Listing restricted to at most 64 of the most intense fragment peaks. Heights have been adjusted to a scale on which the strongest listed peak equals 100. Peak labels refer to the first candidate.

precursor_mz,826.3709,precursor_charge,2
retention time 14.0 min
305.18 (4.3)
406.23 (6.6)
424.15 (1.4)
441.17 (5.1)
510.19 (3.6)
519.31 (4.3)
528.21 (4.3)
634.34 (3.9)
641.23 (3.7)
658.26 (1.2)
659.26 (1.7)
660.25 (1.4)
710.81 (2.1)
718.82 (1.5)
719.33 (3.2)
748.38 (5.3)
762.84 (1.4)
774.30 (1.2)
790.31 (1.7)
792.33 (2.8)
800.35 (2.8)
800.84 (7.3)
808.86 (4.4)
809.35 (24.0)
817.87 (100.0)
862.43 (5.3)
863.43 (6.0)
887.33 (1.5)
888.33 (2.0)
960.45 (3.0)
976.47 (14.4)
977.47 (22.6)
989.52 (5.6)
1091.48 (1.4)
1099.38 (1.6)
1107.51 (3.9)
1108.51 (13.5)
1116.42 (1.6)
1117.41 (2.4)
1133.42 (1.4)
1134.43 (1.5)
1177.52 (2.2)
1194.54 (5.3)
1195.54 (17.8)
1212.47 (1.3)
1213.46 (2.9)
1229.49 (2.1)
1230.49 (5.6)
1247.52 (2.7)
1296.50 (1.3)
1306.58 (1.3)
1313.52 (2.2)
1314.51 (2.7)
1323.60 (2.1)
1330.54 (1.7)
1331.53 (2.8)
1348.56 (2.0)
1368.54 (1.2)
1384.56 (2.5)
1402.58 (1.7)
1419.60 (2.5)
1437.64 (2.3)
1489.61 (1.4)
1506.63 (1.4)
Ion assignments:
y(3) 305.18
y(4) 406.23
b(4)-NH3 441.17
y(5) 519.31
b(5)-NH3 528.21
y(6) 634.34
b(6)-H2O 658.26
y(13) 2+ 718.82
y(7) 748.38
b(7) 790.31
y(8) 862.43
b(8)-NH3 887.33
y(9) 976.47
y(10) 1107.51
b(10) 1133.42
b(10) M+1 1134.43
y(11)-NH3 1177.52
y(11) 1194.54
b(11)-NH3 1229.49
Assignment: QSNQSMNNNDLTASK [secure, 99%]
Calculated monoisotopic mass: 1650.7268 Da; Intensity explained: 21%; Bonds covered: 10 of 14; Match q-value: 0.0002; Termini: one end was not made by the enzyme; Order taken from the database: Q1-S2, N3-Q4, A13-K15

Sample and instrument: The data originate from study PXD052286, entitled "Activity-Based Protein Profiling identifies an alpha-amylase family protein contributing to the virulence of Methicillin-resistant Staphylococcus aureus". The sample was prepared from Staphylococcus aureus. Experimental condition: strain: USA300 JE2; material: cells; medium: tryptic soy agar with 100 mM MgCl2; time: 24 h growth; extract: streptavidin enrichment of probe-labelled proteins. Protein cleavage by trypsin. Fragmentation by CID; spectra measured on LTQ Orbitrap.